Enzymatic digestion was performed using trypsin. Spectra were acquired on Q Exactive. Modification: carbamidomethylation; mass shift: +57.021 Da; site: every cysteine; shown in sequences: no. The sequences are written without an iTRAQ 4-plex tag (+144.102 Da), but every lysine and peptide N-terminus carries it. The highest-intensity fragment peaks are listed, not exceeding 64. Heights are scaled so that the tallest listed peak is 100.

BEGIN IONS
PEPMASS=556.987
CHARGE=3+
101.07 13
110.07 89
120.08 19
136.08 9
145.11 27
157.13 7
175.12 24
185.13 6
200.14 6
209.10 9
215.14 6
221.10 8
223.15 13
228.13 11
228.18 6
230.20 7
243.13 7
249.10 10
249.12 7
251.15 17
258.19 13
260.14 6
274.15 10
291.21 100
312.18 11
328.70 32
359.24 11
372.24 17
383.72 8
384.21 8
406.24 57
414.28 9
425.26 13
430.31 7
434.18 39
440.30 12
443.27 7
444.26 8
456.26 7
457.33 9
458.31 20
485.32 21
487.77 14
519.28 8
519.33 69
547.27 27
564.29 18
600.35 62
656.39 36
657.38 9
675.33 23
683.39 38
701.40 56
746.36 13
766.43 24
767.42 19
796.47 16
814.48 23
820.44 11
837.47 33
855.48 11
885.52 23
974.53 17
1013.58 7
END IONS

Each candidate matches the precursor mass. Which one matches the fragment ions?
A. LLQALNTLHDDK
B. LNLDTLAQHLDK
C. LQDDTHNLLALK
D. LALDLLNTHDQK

B; LNLDTLAQHLDK. Count the b and y ions that match: 3 for A, 14 for B, 2 for C and 2 for D.

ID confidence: 0.99
Fragment assignments: 291.21 [y1], 406.24 [y2], 519.33 [y3], 656.39 [y4], 328.70 [y4++], 855.48 [y6], 258.19 [b1], 372.24 [b2], 485.32 [b3], 600.35 [b4], 701.40 [b5], 814.48 [b6], 885.52 [b7], 1013.58 [b8], 766.43 [y5-H2O], 767.42 [y5-NH3], 383.72 [y5-H2O++], 384.21 [y5-NH3++], 837.47 [y6-H2O], 683.39 [b5-H2O], 796.47 [b6-H2O], 230.20 [a1], 457.33 [a3], 157.13 [internal LA-CO], 185.13 [internal LA], 200.14 [internal NL-CO], 215.14 [internal TL], 223.15 [internal HL-CO], 228.13 [internal NL], 251.15 [internal HL], 101.07 [imm. Q], 110.07 [imm. H], 145.11 [cleaved tag]